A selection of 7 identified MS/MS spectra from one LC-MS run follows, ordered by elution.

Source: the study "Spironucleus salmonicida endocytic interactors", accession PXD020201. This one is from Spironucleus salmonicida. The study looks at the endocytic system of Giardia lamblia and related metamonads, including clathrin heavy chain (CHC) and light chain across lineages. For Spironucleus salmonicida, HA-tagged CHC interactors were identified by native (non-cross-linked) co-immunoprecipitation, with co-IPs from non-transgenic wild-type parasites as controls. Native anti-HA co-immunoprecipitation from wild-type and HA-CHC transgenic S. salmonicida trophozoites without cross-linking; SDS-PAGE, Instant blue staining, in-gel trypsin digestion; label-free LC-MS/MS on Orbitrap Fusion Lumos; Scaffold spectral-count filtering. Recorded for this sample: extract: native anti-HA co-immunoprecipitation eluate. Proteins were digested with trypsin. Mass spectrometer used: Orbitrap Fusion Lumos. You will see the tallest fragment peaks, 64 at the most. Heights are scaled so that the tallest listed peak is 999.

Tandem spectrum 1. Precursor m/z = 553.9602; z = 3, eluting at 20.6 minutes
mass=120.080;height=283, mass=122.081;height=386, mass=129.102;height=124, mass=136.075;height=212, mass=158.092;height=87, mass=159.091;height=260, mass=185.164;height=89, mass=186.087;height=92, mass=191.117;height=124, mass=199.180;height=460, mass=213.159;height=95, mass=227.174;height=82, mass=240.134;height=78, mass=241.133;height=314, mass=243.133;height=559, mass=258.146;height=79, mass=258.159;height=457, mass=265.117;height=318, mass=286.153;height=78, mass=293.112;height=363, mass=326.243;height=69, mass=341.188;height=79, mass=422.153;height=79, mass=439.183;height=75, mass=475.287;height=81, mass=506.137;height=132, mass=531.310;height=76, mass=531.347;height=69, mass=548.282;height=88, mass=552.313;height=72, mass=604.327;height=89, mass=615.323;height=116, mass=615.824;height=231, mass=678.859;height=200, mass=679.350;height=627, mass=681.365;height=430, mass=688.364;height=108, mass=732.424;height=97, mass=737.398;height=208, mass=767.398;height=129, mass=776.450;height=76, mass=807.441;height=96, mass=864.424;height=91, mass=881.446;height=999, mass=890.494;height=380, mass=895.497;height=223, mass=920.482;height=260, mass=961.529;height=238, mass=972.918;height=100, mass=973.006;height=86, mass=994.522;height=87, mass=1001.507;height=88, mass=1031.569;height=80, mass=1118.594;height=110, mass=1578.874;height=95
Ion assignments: y4 at 475.29 | y5 at 604.33 | y6 at 732.42 | y9 at 1031.57 | y10 at 1118.59 | y13^2 at 737.40 | b2 at 286.15 | y1-H2O at 129.10 | y2-NH3 at 258.15 | y11-NH3^2 at 615.32 | y12-H2O^2 at 678.86 | y12-NH3^2 at 679.35 | a2 at 258.16 | p-NH3^3 at 548.28 | W immonium at 159.09
Interpretation: WVQQSGELKESLQK
ID confidence: 0.99
Matched intensity: 25%
Bond coverage: 7 of 13
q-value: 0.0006
From protein: Dynein heavy chain (SS50377_13758, V6LR57)

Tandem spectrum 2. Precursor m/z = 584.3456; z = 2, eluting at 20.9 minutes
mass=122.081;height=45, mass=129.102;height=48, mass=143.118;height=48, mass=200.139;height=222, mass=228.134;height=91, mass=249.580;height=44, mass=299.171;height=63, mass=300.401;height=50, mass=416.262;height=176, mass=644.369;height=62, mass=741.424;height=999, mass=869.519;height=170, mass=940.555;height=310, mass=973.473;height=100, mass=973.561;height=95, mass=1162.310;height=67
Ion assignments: y3 at 416.26 | y5 at 644.37 | y6 at 741.42 | y7 at 869.52 | y8 at 940.56 | b2 at 228.13 | b3 at 299.17 | a2 at 200.14
Interpretation: NIAKPLDLQR
ID confidence: 0.99
Matched intensity: 81%
Bond coverage: 5 of 9
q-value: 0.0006

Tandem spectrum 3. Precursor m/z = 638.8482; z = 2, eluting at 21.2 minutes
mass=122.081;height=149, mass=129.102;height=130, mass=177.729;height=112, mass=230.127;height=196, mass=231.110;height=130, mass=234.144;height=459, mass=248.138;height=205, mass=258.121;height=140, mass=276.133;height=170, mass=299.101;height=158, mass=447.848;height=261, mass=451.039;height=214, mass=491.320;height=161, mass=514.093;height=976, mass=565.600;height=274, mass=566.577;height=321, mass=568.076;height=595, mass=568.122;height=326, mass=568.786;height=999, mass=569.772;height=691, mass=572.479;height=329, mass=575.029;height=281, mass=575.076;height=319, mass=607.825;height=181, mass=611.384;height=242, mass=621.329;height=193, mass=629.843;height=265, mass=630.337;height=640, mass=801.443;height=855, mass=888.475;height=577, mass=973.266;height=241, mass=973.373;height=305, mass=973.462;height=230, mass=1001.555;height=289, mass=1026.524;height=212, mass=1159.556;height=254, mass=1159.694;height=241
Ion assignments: y2 at 234.14 | y7 at 801.44 | y8 at 888.48 | y9 at 1001.56 | b2 at 276.13 | y1-H2O at 129.10 | b2-H2O at 258.12 | b9-NH3 at 1026.52 | a2 at 248.14 | p-H2O^2 at 629.84 | p-NH3^2 at 630.34
Interpretation: QFLSPNKLDSK
ID confidence: 0.90
Matched intensity: 32%
Bond coverage: 4 of 10
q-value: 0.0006

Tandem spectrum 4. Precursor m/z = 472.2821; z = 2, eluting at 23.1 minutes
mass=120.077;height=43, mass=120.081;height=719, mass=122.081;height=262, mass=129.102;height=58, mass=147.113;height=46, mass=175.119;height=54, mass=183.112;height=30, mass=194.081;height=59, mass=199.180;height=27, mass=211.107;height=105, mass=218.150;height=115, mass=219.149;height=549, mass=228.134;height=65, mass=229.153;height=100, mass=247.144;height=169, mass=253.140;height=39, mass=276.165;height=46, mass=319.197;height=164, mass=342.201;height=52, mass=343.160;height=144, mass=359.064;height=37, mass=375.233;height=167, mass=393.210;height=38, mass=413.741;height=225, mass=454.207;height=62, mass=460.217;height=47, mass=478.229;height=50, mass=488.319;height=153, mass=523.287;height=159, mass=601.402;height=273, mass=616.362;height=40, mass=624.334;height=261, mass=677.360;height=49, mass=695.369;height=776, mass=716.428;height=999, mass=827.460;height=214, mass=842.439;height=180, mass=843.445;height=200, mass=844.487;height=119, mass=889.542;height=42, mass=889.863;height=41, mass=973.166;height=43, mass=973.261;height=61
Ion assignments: y1 at 175.12 | y2 at 276.17 | y3 at 375.23 | y4 at 488.32 | y5 at 601.40 | y6 at 716.43 | y7 at 844.49 | b2 at 228.13 | b3 at 343.16 | y7-NH3 at 827.46 | y7-H2O^2 at 413.74 | b2-NH3 at 211.11 | DLL internal at 342.20
Interpretation: VQDLLVTR
ID confidence: 0.99
Matched intensity: 37%
Bond coverage: 7 of 7
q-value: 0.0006
From protein: Uncharacterized protein (SS50377_13075, V6M168)
Probably mixed in: VFATGFTAK [z=2] - y1 at 147.11 | y2 at 218.15 | b2 at 247.14 | y3 at 319.20 | y5 at 523.29 | y6 at 624.33 | y7 at 695.37 | y8 at 842.44

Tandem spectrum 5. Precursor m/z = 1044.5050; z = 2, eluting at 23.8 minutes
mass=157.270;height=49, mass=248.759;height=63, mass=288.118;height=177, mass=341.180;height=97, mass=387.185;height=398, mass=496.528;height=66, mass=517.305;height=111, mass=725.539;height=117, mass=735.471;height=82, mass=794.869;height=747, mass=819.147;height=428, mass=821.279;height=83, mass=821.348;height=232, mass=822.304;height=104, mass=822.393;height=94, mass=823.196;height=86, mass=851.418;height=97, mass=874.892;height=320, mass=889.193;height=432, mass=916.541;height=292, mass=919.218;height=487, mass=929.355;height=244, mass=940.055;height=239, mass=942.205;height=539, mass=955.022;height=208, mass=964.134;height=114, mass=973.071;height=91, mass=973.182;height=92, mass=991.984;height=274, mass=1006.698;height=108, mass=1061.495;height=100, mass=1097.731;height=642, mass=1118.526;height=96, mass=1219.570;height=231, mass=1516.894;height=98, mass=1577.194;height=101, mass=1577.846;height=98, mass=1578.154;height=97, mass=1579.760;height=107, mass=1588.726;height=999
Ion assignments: y4 at 517.31 | y9 at 1061.50 | y10 at 1118.53 | y11 at 1219.57 | y15 at 1588.73 | y15^2 at 794.87 | y16^2 at 851.42 | b3 at 288.12 | b4 at 387.19
Interpretation: ESAVIPGSQTGPNMSDIQTR
ID confidence: 0.90
Matched intensity: 33%
Bond coverage: 7 of 19
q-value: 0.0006
From protein: Intraflagellar transport protein 172 (SS50377_13884, V6LNU0)

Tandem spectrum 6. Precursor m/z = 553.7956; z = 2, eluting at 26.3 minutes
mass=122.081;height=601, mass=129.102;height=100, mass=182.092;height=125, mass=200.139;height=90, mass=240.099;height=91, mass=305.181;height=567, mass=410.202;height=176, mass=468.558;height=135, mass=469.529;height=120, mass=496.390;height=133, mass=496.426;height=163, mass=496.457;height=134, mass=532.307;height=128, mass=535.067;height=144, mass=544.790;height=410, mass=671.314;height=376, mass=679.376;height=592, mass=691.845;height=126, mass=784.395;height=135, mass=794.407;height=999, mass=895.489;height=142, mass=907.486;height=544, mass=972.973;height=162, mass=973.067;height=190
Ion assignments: y3 at 305.18 | y5 at 532.31 | y6 at 679.38 | y7 at 794.41 | y8 at 907.49 | y1-H2O at 129.10 | b2-H2O at 182.09 | b4-H2O at 410.20 | b6-H2O at 671.31 | b7-H2O at 784.40 | p-H2O^2 at 544.79
Interpretation: QALDFNITGK
ID confidence: 0.99
Matched intensity: 65%
Bond coverage: 5 of 9
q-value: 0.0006
From protein: Uncharacterized protein (SS50377_18315, V6LMQ9)

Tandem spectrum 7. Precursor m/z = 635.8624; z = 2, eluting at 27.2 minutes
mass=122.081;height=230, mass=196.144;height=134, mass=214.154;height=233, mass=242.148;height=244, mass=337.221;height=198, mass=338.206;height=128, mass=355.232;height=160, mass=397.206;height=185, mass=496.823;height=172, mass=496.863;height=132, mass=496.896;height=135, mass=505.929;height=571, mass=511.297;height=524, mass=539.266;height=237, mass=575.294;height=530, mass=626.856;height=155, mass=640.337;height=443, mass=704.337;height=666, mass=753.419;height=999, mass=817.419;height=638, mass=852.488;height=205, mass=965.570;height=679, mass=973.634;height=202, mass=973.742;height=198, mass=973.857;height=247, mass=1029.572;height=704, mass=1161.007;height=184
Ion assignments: y5 at 575.29 | y6 at 704.34 | y7 at 817.42 | y9 at 1029.57 | b2 at 242.15 | b3 at 355.23 | y5-CH4SO at 511.30 | y6-CH4SO at 640.34 | y7-CH4SO at 753.42 | y8-CH4SO at 852.49 | y9-CH4SO at 965.57 | b3-H2O at 337.22 | b3-NH3 at 338.21 | a2 at 214.15 | p-H2O^2 at 626.86
Interpretation: QILVIEPVM[Oxidation]GR
ID confidence: 0.99
Matched intensity: 71%
Bond coverage: 5 of 10
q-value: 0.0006
From protein: Dynein heavy chain (SS50377_10599, V6M6R8)